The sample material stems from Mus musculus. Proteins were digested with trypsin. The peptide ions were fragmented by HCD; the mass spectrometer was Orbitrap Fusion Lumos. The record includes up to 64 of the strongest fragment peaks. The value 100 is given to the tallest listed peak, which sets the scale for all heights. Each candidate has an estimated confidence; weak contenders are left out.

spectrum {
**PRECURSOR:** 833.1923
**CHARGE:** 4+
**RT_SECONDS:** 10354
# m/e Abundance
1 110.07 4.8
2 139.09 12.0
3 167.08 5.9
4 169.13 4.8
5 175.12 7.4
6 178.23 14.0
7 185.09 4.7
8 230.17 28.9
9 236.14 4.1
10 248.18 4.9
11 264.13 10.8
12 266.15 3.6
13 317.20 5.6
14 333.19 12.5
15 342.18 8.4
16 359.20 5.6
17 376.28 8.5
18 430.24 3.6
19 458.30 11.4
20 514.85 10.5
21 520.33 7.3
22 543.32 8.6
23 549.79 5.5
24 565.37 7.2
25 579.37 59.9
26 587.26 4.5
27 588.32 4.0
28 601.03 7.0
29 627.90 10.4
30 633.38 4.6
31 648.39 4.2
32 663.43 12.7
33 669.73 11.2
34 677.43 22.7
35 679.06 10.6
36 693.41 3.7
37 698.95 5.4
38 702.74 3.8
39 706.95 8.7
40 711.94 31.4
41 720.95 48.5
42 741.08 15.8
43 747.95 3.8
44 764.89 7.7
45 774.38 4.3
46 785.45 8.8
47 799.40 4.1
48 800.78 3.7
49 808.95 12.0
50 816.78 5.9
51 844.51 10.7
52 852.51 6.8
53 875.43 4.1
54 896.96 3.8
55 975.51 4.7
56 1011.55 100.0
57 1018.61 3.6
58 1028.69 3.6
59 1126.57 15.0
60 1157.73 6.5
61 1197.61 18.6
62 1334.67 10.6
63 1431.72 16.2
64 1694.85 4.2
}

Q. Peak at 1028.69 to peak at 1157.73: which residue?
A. The gap is 129.04, which matches glutamate (E), residue mass 129.04.

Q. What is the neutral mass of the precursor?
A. Using (m/z − 1.00728) × 4, the mass is 3328.740 Da.

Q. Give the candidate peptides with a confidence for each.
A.
1) [TMT6plex]-SLAGK[TMT6plex]LEPVSPPS[Phospho]PPHADPELELAPSR - 0.95

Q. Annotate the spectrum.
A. 175.12 -> y1; 359.20 -> y3; 430.24 -> y4; 543.32 -> y5; 785.45 -> y7; 1011.55 -> y9; 1126.57 -> y10; 1197.61 -> y11; 1334.67 -> y12; 1431.72 -> y13; 764.89 -> y14++; 317.20 -> b1; 458.30 -> b5++; 1028.69 -> b6; 514.85 -> b6++; 1157.73 -> b7; 579.37 -> b7++; 627.90 -> b8++; 677.43 -> b9++; 720.95 -> b10++; 342.18 -> y3-NH3; 799.40 -> y15-H3PO4++; 1694.85 -> y16-H3PO4; 711.94 -> b10-H2O++; 852.51 -> b13-H3PO4++; 167.08 -> internal SP-H2O; 185.09 -> internal SP; 110.07 -> imm. H; 230.17 -> tag ion

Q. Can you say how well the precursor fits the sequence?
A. m/z (calc) = 833.1941; error = -2.2 ppm.

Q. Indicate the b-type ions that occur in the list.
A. b1, b5, b6, b7, b8, b9 and b10.

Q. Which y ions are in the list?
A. y1, y3, y4, y5, y7, y9, y10, y11, y12, y13 and y14.

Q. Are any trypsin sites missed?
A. Yes: after K5 (1 in all).